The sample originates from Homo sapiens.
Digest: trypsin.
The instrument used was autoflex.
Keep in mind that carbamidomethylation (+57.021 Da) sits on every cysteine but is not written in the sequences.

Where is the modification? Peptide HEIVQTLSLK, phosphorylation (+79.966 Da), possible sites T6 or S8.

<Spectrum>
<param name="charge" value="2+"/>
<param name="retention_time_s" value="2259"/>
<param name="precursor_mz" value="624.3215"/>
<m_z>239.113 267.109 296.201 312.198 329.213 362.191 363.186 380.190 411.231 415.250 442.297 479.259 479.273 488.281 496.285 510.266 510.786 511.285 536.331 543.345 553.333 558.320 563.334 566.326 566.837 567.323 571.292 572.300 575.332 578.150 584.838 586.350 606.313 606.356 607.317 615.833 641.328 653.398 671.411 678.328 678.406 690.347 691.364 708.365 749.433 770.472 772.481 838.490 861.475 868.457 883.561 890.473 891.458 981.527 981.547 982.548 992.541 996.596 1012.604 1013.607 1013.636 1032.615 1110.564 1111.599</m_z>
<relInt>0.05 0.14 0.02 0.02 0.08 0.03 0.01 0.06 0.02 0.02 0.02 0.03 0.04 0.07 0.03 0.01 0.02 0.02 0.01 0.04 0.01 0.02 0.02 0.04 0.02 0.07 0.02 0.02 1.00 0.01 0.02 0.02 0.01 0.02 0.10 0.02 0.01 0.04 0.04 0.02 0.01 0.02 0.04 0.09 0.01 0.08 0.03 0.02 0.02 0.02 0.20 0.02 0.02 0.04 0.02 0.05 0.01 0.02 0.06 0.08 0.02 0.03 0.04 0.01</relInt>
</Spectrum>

Site: S8. Peptide: HEIVQTLS(+79.97)LK. Agreement with b7++ at 411.231 and b6 at 708.365 is found for S8 but not for T6.

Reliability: near certain, 99%
Fragment annotation: [(239.11, "a2"), (267.11, "b2"), (329.21, "y3-H3PO4"), (380.19, "b3"), (411.23, "b7++"), (442.30, "y4-H3PO4"), (479.26, "b4"), (543.35, "y5-H3PO4"), (575.33, "parent-H3PO4++"), (607.32, "b5"), (641.33, "y5"), (671.41, "y6-H3PO4"), (690.35, "b6-H2O"), (708.37, "b6"), (770.47, "y7-H3PO4"), (868.46, "y7"), (883.56, "y8-H3PO4"), (890.47, "b8-H3PO4"), (981.55, "y8"), (1012.60, "y9-H3PO4"), (1013.61, "y9-H3PO4 iso1"), (1110.56, "y9")]